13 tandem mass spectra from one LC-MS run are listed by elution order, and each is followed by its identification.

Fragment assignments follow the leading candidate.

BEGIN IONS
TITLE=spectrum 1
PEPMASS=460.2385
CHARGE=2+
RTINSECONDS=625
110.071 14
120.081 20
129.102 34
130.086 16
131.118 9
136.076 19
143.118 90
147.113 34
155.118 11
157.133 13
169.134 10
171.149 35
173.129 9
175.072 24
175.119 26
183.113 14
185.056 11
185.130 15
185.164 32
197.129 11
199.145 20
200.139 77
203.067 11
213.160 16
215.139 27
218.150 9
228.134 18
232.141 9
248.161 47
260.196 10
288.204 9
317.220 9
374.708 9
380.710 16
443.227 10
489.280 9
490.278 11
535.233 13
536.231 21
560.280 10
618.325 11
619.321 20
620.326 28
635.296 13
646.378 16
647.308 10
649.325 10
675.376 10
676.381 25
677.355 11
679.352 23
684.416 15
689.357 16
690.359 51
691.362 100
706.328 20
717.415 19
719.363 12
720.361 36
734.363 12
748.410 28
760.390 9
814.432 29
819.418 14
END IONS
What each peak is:
147.113 → y1 +K
218.150 → y2 +A
317.220 → y3 +V
646.378 → y6 +DTI
717.415 → y7 +A
203.067 → b2 +DS
129.102 → y1-H2O
130.086 → y1-NH3
200.139 → y2-H2O
185.056 → b2-H2O
175.072 → a2
Candidate sequences:
- DSADTIVAK, probability 90%
Monoisotopic mass: 918.4658 Da; Residues the ladder does not order: D1-S2, D4-I6

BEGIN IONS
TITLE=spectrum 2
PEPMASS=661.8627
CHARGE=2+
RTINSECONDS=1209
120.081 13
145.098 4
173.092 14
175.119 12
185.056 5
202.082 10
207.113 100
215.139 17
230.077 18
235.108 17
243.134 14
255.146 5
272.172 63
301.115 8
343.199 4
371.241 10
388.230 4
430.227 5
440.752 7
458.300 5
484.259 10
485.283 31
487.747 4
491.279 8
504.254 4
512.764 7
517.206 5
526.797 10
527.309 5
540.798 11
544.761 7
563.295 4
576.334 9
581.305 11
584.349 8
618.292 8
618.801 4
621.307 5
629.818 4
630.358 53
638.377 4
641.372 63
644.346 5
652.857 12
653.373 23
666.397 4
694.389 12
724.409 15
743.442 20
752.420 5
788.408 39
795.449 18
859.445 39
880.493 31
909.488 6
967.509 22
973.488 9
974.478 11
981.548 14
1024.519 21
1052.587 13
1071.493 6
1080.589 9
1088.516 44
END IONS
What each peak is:
175.119 → y1 +R
388.230 → y3 +NV
638.377 → y5 +HI
752.420 → y6 +N
967.509 → y9 +SGA
484.259 → y9++
1080.589 → y10 +L
540.798 → y10++
243.134 → b2 +EL
215.139 → a2
652.857 → precursor-H2O++
Candidate sequences:
- ELLSGANHINVR, probability 90%
Monoisotopic mass: 1321.7102 Da; Residues the ladder does not order: E1-L2, S4-A6, H8-I9, N10-V11

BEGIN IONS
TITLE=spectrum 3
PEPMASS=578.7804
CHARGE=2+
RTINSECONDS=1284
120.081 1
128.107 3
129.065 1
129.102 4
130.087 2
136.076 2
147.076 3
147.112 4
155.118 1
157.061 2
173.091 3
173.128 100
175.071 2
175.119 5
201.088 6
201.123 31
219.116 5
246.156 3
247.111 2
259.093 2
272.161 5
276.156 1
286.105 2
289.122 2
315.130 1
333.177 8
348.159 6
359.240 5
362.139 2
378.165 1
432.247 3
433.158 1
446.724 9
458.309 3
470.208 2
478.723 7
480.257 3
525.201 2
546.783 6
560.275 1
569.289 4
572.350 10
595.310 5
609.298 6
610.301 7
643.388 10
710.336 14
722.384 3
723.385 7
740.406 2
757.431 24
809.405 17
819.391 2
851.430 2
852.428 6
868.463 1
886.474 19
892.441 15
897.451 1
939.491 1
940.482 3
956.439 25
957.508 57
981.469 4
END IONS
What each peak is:
147.112 → y1 +K
276.156 → y2 +E
333.177 → y3 +G
432.247 → y4 +V
595.310 → y5 +Y
710.336 → y6 +D
809.405 → y7 +V
956.439 → y8 +M[+15.9949]
478.723 → y8++
201.123 → b2 +SI
348.159 → b3 +M[+15.9949]
129.102 → y1-H2O
130.087 → y1-NH3
892.441 → y8-CH4SO
446.724 → y8-CH4SO++
470.208 → y8-NH3++
173.128 → a2
546.783 → precursor-CH4SO++
219.116 → int(M[+15.9949]V-CO)
247.111 → int(M[+15.9949]V)
362.139 → int(M[+15.9949]VD)
378.165 → int(VDY)
525.201 → int(M[+15.9949]VDY)
136.076 → immonium Y
Candidate sequences:
- SIM[+15.9949]VDYVGEK, probability 99%
Monoisotopic mass: 1155.5482 Da; Residues the ladder does not order: S1-I2
Likely interfering peptide: SSEEIESAFR/2 at m/z 577.77, with b2 175.071, y1 175.119, b4 433.158, y4 480.257, y5 609.298, y6 722.384, y7 851.430

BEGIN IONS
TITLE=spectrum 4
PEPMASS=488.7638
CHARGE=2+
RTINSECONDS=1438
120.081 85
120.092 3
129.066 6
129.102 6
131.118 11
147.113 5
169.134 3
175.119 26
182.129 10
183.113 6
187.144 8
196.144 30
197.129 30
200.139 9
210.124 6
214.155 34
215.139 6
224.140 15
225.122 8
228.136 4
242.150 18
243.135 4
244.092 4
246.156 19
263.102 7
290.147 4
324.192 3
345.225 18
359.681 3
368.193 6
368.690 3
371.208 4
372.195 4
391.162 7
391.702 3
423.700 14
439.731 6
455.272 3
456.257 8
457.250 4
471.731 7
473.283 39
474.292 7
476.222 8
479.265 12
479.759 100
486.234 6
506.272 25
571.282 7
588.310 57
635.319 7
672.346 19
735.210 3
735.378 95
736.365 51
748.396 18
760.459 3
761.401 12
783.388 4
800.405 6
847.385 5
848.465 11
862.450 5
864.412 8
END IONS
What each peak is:
175.119 → y1 +R
246.156 → y2 +A
345.225 → y3 +V
473.283 → y4 +Q
588.310 → y5 +D
735.378 → y6 +F
368.193 → y6++
848.465 → y7 +L
242.150 → b2 +QL
455.272 → y4-H2O
456.257 → y4-NH3
571.282 → y5-NH3
359.681 → y6-NH3++
224.140 → b2-H2O
225.122 → b2-NH3
371.208 → b3-H2O
372.195 → b3-NH3
486.234 → b4-H2O
214.155 → a2
479.759 → precursor-H2O++
200.139 → int(QV-CO)
228.136 → int(QV)
244.092 → int(DQ)
263.102 → int(FD)
391.162 → int(FDQ)
120.081 → immonium F
Candidate sequences:
- QLFDQVAR, probability 99%
Monoisotopic mass: 975.5138 Da; Residues the ladder does not order: none

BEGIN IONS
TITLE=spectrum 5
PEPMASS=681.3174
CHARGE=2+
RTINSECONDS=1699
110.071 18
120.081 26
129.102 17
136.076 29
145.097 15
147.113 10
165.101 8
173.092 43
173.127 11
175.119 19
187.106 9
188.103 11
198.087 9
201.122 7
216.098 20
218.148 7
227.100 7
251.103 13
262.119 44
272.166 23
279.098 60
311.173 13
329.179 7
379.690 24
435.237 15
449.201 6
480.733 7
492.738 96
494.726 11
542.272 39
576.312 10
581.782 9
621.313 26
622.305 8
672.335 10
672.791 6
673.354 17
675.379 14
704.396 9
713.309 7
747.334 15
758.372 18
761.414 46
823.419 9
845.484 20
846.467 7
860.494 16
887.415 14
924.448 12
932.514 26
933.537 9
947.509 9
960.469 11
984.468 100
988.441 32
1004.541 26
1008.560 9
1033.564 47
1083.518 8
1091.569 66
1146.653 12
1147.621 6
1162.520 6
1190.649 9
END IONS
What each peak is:
175.119 → y1 +R
435.237 → y3 +YP
621.313 → y4 +W
758.372 → y5 +H
379.690 → y5++
887.415 → y6 +E
984.468 → y7 +P
492.738 → y7++
542.272 → y8++ +V
279.098 → b2 +YD
251.103 → a2
713.309 → int(PEHWY)
110.071 → immonium H
136.076 → immonium Y
Candidate sequences:
- YDVPEHWYPR, probability 99%
Monoisotopic mass: 1360.6200 Da; Residues the ladder does not order: Y1-D2, Y8-P9
Likely interfering peptide: TAVSGSVGTVLESR/2 at m/z 681.86, with b2 173.092, y6 704.396, y7 761.414, y9 947.509, y10 1004.541, y11 1091.569

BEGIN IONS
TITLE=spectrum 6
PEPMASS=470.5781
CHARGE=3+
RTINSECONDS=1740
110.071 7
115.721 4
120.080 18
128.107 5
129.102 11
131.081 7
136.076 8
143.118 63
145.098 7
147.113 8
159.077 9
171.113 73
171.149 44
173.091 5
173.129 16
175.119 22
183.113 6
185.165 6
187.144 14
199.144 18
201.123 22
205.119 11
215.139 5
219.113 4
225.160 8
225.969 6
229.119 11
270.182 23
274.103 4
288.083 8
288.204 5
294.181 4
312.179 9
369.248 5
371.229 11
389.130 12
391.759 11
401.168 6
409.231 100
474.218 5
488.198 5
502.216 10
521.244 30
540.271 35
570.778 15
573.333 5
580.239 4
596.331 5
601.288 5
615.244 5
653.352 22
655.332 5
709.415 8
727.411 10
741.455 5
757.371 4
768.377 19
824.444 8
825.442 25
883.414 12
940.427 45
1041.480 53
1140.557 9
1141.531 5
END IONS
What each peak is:
175.119 → y1 +R
312.179 → y2 +H
409.231 → y3 +P
205.119 → y3++
540.271 → y4 +M
653.352 → y5 +L
768.377 → y6 +D
883.414 → y7 +D
940.427 → y8 +G
1041.480 → y9 +T
521.244 → y9++
1140.557 → y10 +V
570.778 → y10++
171.113 → b2 +VA
270.182 → b3 +V
369.248 → b4 +V
757.371 → b8
143.118 → a2
131.081 → int(TG-CO)
159.077 → int(TG)
171.149 → int(VV-CO)
173.129 → int(VT-CO)
183.113 → int(VT-H2O)
199.144 → int(VV)
201.123 → int(VT)
229.119 → int(DL)
274.103 → int(TGD)
288.083 → int(GDD)
371.229 → int(AVVT)
389.130 → int(TGDD)
401.168 → int(GDDL)
110.071 → immonium H
Candidate sequences:
- VAVVTGDDLMPHR, probability 99%
Monoisotopic mass: 1408.7133 Da; Residues the ladder does not order: V1-A2

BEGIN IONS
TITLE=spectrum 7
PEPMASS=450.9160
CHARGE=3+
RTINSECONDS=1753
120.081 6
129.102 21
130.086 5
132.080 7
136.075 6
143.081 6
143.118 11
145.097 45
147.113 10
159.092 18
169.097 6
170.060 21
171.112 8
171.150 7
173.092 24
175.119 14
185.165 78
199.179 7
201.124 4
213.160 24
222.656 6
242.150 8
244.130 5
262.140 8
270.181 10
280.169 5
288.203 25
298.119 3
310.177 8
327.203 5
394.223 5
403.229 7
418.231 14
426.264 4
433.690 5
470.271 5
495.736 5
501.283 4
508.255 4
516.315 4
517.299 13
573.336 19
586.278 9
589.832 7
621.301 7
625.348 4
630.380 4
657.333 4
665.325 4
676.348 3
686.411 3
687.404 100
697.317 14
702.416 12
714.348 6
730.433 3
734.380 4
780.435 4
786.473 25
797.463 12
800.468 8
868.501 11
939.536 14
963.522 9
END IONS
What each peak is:
175.119 → y1 +R
288.203 → y2 +L
403.229 → y3 +D
516.315 → y4 +L
573.336 → y5 +G
800.468 → y7 +NL
963.522 → y8 +Y
589.832 → y10++ +SK
625.348 → y11++ +A
173.092 → b2 +TA
665.325 → b6
145.097 → a2
136.075 → immonium Y
Candidate sequences:
- TASKYNLGLDLR, probability 99%
Monoisotopic mass: 1349.7303 Da; Residues the ladder does not order: S3-K4

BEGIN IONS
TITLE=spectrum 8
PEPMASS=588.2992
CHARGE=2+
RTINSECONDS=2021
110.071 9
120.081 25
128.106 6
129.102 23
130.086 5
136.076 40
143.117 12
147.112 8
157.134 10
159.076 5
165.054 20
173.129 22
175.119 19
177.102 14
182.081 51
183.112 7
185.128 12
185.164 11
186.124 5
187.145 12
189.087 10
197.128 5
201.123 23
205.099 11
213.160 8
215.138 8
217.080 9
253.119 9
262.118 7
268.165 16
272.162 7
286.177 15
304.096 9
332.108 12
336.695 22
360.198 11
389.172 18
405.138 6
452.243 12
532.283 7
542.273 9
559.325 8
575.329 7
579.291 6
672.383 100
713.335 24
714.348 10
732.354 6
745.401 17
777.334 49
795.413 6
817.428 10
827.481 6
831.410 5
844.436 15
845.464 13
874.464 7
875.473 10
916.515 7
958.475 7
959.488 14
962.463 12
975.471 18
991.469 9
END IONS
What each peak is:
175.119 → y1 +R
575.329 → y5
672.383 → y6 +P
336.695 → y6++
844.436 → y8 +GD
975.471 → y9 +M
201.123 → b2 +VT
183.112 → b2-H2O
173.129 → a2
579.291 → precursor-H2O++
304.096 → int(MGD)
120.081 → immonium F
Candidate sequences:
- VTMGDPPVGFR, probability 99%
Monoisotopic mass: 1174.5805 Da; Residues the ladder does not order: V1-T2, G4-D5, P7-F10

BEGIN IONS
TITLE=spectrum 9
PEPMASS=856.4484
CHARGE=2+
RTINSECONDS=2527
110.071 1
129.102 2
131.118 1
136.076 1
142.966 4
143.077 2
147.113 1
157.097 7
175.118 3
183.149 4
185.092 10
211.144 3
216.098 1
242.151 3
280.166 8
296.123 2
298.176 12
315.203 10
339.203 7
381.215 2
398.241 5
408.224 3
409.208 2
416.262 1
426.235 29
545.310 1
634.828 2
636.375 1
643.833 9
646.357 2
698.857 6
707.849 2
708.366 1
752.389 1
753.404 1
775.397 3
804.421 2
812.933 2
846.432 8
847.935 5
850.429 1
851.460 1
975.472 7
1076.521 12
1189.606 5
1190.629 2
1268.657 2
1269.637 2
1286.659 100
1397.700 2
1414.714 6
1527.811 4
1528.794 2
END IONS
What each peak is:
175.118 → y1 +R
416.262 → y3 +QL
545.310 → y4 +E
646.357 → y5 +T
775.397 → y6 +E
846.432 → y7 +A
975.472 → y8 +E
1076.521 → y9 +T
1189.606 → y10 +L
1286.659 → y11 +P
643.833 → y11++
1414.714 → y12 +Q
1527.811 → y13 +L
812.933 → y14++ +P
185.092 → b2 +SP
298.176 → b3 +L
426.235 → b4 +Q
636.375 → b6 +PL
1268.657 → y11-H2O
1269.637 → y11-NH3
634.828 → y11-H2O++
1397.700 → y12-NH3
698.857 → y12-H2O++
804.421 → y14-NH3++
280.166 → b3-H2O
408.224 → b4-H2O
409.208 → b4-NH3
157.097 → a2
398.241 → a4
847.935 → precursor-NH3++
183.149 → int(PL-CO)
211.144 → int(PL)
242.151 → int(LQ)
339.203 → int(PLQ)
Candidate sequences:
- SPLQPLTEAETEQLR, probability 99%
Monoisotopic mass: 1710.8788 Da; Residues the ladder does not order: Q13-L14

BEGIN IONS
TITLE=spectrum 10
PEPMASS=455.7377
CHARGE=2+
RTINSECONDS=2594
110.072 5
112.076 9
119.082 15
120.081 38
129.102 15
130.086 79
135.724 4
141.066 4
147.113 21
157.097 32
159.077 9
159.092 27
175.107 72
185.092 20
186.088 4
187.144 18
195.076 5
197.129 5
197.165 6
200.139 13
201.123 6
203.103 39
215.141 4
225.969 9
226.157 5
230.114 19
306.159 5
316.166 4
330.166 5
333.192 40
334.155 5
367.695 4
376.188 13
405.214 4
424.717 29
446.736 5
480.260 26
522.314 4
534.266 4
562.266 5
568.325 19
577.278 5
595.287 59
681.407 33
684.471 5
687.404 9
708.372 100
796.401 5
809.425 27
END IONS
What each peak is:
147.113 → y1 +K
333.192 → y2 +W
480.260 → y3 +F
595.287 → y4 +D
708.372 → y5 +L
809.425 → y6 +T
405.214 → y6++
203.103 → b2 +TT
129.102 → y1-H2O
130.086 → y1-NH3
316.166 → y2-NH3
577.278 → y4-H2O
185.092 → b2-H2O
175.107 → a2
446.736 → precursor-H2O++
187.144 → int(TL-CO)
197.129 → int(TL-H2O)
215.141 → int(TL)
306.159 → int(FW-CO)
330.166 → int(TLD)
334.155 → int(FW)
376.188 → int(LDF)
562.266 → int(LDFW)
120.081 → immonium F
159.092 → immonium W
Candidate sequences:
- TTLDFWK, probability 99%
Monoisotopic mass: 909.4596 Da; Residues the ladder does not order: none

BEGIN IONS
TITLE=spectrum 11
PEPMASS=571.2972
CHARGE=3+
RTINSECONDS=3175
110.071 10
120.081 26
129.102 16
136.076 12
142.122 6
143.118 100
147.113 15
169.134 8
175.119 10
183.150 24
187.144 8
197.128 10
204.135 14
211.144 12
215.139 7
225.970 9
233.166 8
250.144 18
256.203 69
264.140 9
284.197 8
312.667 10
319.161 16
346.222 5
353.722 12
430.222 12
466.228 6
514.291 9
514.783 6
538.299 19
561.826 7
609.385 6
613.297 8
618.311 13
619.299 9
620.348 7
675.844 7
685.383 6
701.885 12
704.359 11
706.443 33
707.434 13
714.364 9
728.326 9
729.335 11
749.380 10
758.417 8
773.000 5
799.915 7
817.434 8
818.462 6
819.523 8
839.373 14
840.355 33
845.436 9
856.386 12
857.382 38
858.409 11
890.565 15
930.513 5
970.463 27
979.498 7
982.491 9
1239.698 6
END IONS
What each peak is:
147.113 → y1 +K
197.128 → y3++ +FV
979.498 → y8
619.299 → y10++ +EE
675.844 → y11++ +L
749.380 → y12++ +F
799.915 → y13++ +T
215.139 → b2 +LT
129.102 → y1-H2O
187.144 → a2
120.081 → immonium F
Candidate sequences:
- LTFLEEDDKDLFVK, probability 90%
Monoisotopic mass: 1710.8716 Da; Residues the ladder does not order: D7-L11, F12-V13
Likely interfering peptide: RWSPPPFNILENDK/3 at m/z 571.63, with b3 430.222, y5 618.311, y7 845.436, b8 982.491

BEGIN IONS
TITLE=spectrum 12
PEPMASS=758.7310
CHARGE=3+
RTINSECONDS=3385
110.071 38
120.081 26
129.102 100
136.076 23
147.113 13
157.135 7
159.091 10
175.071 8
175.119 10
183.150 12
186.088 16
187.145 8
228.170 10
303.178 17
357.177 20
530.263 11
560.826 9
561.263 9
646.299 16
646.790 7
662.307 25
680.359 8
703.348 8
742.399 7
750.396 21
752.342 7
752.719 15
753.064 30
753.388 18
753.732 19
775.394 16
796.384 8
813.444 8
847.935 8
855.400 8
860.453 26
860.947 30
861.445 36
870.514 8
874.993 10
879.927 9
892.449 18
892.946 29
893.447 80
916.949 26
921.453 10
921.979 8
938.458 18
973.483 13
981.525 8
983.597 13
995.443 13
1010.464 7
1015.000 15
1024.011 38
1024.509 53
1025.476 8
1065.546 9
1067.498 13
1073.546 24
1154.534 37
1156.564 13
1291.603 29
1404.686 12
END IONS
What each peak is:
175.119 → y1 +R
303.178 → y2 +Q
561.263 → y4 +EE
662.307 → y5 +T
775.394 → y6 +I
938.458 → y7 +Y
1067.498 → y8 +E
1154.534 → y9 +S
1291.603 → y10 +H
646.299 → y10++
1404.686 → y11 +I
916.949 → y14++ +WEI
973.483 → y15++ +I
1024.011 → y16++ +T
1073.546 → y17++ +V
228.170 → b2 +KV
870.514 → b7
983.597 → b8 +I
560.826 → b9++ +H
750.396 → b12++ +SEY
921.979 → b15++ +ITE
1015.000 → y16-H2O++
752.719 → precursor-H2O+++
753.064 → precursor-NH3+++
530.263 → int(TIWE)
110.071 → immonium H
136.076 → immonium Y
159.091 → immonium W
1024.509 → y16++ iso1
Candidate sequences:
- KVTIWEIIHSEYITEEQR, probability 99%
Monoisotopic mass: 2273.1692 Da; Residues the ladder does not order: W5-I7

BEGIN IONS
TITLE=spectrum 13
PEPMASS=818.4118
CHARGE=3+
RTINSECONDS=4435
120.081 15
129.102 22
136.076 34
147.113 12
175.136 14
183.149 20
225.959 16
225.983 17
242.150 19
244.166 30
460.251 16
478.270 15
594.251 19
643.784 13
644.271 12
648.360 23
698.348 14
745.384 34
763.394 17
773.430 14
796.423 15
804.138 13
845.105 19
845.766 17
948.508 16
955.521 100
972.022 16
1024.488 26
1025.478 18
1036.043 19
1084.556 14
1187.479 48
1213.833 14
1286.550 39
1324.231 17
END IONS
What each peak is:
147.113 → y1 +K
745.384 → y6
955.521 → y8 +PL
478.270 → y8++
644.271 → b5
1187.479 → b10
594.251 → b10++
1286.550 → b11 +V
643.784 → b11++
129.102 → y1-H2O
120.081 → immonium F
Candidate sequences:
- TFHEEEGLDEVIVPLPSWDLK, probability 90%
Monoisotopic mass: 2452.2162 Da; Residues the ladder does not order: T1-E5, E6-E10, I12-V13, P14-L15, P16-L20

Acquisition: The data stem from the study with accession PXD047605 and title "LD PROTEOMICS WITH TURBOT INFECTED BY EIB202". Sample source (organism): Scophthalmus maximus. Recorded for this sample: material: liver lipid droplets; time: 48 hours post-injection; treatment: PBS injection (control). Protease: trypsin. Precursors were fragmented using HCD; instrument: Q Exactive HF.